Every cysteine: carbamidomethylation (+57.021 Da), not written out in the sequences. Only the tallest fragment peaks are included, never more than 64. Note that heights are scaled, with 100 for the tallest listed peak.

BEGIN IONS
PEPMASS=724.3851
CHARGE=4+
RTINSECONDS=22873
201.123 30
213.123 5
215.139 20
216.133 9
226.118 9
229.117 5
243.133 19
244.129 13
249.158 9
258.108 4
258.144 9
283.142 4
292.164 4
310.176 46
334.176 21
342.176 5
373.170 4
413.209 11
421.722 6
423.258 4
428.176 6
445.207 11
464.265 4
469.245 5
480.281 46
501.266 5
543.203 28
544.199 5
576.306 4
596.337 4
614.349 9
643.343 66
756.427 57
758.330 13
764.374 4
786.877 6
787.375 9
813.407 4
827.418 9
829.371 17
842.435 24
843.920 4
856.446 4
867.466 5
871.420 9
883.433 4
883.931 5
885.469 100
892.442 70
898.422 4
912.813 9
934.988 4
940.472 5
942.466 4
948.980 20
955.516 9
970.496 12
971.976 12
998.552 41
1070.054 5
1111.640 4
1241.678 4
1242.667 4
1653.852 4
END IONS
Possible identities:
- SAVDKINNLASKPSNEDLLEIYGLYK | 0.99
Mods: none
Calculated mass: 2893.5073 Da
Precursor error: +1.4 ppm
Share of listed intensity explained: 83%
Protein: ACB domain-containing protein (TRIADDRAFT_35747, B3RQT0)
Residues: 7-32
Measured neutral mass: 2893.511 Da
Order not fixed by the main ion series: S1-A2, S11-K12, P13-D17, Y25-K26
Assignments: y2 +YK = 310.176, y3 +L = 423.258, y4 +G = 480.281, y5 +Y = 643.343, y6 +I = 756.427, y7 +E = 885.469, y8 +L = 998.552, y9 +L = 1111.640, y14 = 1653.852, y14^2 = 827.418, y16^2 +SK = 934.988, y17^2 +A = 970.496, y24^3 = 912.813, b3 +SAV = 258.144, b4 +D = 373.170, b5 +K = 501.266, b6 +I = 614.349, b8 +NN = 842.435, b8^2 = 421.722, b9 +L = 955.516, b12 +ASK = 1241.678, b17^2 = 892.442, b18^2 +L = 948.980, b20^2 +LE = 1070.054, y2-18 = 292.164, y7-18 = 867.466, b6-18 = 596.337, b8-17^2 = 413.209, b17-18^2 = 883.433, b17-17^2 = 883.931, b18-17^2 = 940.472, internal-DL-28 = 201.123, internal-LE-28 = 215.139, internal-SK = 216.133, internal-DL = 229.117, internal-LE = 243.133, internal-DK = 244.129, internal-IYG = 334.176, internal-INN = 342.176, internal-PSNE = 428.176, internal-PSNED = 543.203

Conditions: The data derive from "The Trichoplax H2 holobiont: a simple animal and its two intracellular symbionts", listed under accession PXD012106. Taxonomy: Trichoplax sp. H2. Sample details: material: whole animals. The proteins underwent trypsin digestion. Fragment spectra were generated by HCD and measured on Q Exactive.